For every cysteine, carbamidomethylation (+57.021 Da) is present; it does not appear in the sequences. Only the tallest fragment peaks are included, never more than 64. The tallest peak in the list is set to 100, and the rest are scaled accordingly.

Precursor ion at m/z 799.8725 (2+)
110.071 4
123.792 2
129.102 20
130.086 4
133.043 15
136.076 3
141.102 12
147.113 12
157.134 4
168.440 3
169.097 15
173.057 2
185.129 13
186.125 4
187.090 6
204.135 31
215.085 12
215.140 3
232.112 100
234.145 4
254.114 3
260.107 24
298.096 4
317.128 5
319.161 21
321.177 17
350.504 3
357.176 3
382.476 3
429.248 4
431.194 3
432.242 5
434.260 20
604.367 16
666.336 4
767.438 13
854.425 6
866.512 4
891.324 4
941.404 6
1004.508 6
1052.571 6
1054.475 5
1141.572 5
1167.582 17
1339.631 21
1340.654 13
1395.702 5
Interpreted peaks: 147.113 [y1]; 234.145 [y2]; 321.177 [y3]; 434.260 [y4]; 604.367 [y6]; 767.438 [y7]; 866.512 [y8]; 1052.571 [y10]; 1167.582 [y11]; 1339.631 [y13]; 260.107 [b2]; 317.128 [b3]; 129.102 [y1-H2O]; 130.086 [y1-NH3]; 133.043 [a1]; 232.112 [a2]; 173.057 [GD internal]; 136.076 [Y immonium]
First choice: CVGDDGEVYGIISSK
Match probability: 0.99
Also possible: -
Modified residues: only the fixed ones
Formula: C67H107N17O26S
Calculated mass: 1597.7294 Da
Precursor error: +0.7 ppm
Bond coverage: 11 of 14
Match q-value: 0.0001
Organism: Helicobacter pylori
Precursor neutral mass: 1597.730 Da
Stretches of unproven order: C1-V2, G6-E7, G10-I11
Probable co-eluting peptide: IAICHACDLLIDGK/2 at m/z 799.91, with 185.129 [b2]; 204.135 [y2]; 319.161 [y3]; 666.336 [b6]; 941.404 [b8]; 1004.508 [y9]; 1054.475 [b9]; 1141.572 [y10]

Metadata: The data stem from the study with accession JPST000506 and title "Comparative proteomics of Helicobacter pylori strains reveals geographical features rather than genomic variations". Recorded for this sample: organism: Helicobacter pylori. Peptides were generated by digestion with trypsin.